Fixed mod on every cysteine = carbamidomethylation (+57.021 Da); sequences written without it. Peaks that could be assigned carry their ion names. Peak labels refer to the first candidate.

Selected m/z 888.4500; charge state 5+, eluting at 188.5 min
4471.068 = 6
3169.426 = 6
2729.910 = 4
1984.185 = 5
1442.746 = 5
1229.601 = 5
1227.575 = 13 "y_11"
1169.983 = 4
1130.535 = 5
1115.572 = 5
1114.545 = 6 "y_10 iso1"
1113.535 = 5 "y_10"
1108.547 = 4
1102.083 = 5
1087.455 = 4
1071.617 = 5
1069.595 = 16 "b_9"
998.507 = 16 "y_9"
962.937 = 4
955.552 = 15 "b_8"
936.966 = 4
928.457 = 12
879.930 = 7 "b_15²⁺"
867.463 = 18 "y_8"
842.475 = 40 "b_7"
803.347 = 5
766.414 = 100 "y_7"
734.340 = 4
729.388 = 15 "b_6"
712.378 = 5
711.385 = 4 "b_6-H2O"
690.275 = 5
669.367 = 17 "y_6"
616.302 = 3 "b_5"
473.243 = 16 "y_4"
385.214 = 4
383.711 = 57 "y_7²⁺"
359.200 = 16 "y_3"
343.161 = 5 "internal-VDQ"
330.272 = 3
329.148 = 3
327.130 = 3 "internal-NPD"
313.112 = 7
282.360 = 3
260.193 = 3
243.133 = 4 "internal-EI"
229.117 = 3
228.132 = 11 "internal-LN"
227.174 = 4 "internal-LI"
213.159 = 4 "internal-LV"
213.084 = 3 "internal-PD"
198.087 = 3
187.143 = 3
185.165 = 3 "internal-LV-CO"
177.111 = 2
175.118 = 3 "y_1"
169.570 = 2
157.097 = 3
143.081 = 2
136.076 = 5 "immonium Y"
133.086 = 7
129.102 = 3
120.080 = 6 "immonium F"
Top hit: THLYTLILNPDNSFEILVDQSVVNSGNLLNDMTPPVNPSR via the M+1 peak (prob. 0.45); else THLYTLILNPDN[+0.9840]SFEILVDQSVVNSGNLLNDMTPPVNPSR (prob. 0.15); else THLYTLILNPDNSFEILVDQSVVNSGN[+0.9840]LLNDMTPPVNPSR (prob. 0.10); else THLYTLILNPDNSFEILVDQSVVN[+0.9840]SGNLLNDMTPPVNPSR (prob. 0.10)

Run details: In terms of species, the sample is from Homo sapiens. Recorded for this sample: run type: fraction series; strain: HEK293; material: cells; dose: 1 mg peptide; fraction: 02. The proteins had been digested by trypsin. The spectra were recorded with HCD fragmentation.